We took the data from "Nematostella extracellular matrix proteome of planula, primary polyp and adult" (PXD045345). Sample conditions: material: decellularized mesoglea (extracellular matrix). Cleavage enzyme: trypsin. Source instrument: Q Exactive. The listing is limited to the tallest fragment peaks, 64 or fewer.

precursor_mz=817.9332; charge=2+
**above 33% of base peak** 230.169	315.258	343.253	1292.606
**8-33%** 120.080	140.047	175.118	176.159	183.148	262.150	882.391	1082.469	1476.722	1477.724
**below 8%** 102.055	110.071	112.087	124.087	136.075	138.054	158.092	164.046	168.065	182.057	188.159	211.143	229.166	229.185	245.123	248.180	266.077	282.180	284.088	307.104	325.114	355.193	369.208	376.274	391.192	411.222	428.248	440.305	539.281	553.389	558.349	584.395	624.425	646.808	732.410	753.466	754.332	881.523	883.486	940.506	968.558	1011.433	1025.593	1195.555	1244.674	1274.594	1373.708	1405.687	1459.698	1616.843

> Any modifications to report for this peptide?
Yes, the peptide is modified: a TMT 6/10/11-plex tag on the N-terminus.

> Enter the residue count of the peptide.
12 amino acid residues.

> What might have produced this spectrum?
#1 [TMT6plex]-LPLAEQSFEESR: 99%

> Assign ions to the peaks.
- tag ion, 230.169
- y11, 1292.606
- b1, 343.253
- a1, 315.258
- y2, 262.150
- y1, 175.118
- y9, 1082.469
- internal-PL-CO, 183.148
- y7, 882.391
- imm(F), 120.080
- b5, 753.466
- b4, 624.425
- y3, 391.192
- b3, 553.389
- y8, 1011.433
- y1-NH3, 158.092
- y10, 1195.555
- internal-PL, 211.143
- y6, 754.332
- y11-H2O, 1274.594
- y11²⁺, 646.808
- b7, 968.558
- b6, 881.523
- internal-PLA, 282.180
- y2-NH3, 245.123
- imm(R-NH3), 112.087
- internal-PLAE, 411.222
- b2, 440.305
- b9, 1244.674
- b10, 1373.708
- imm(E), 102.055
- internal-PLAEQ, 539.281

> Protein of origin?
C2 domain-containing protein (NEMVEDRAFT_v1g136167, A7SX19), residues 104 to 115.

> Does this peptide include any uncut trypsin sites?
No site was missed.

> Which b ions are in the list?
b1, b2, b3, b4, b5, b6, b7, b9 and b10.